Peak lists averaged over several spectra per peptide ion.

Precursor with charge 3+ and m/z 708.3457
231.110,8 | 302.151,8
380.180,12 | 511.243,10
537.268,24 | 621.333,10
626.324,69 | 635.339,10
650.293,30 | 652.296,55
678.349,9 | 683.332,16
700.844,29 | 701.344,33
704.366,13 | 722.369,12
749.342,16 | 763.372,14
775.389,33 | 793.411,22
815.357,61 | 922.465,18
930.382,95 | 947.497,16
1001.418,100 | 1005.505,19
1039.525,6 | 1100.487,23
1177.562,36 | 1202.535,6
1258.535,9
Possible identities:
#1 MVAPNLPAAGTVADYDFSQR 99%
Mods: none
Formula: C93H143N25O30S
Share of listed intensity explained: 61%
Residues whose order the peaks leave open: M1-V2, P4-L6, P7-A9, F17-R20
Assigned peaks: {"y4": 537.268, "y5": 652.296, "y6": 815.357, "y7": 930.382, "y8": 1001.418, "y9": 1100.487, "y11": 1258.535, "y14++": 749.342, "b2": 231.110, "b3": 302.151, "b6": 626.324, "b10": 922.465, "b11-H2O": 1005.505}

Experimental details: The biological source of the sample is Zea mays. Peptides were fragmented with CID.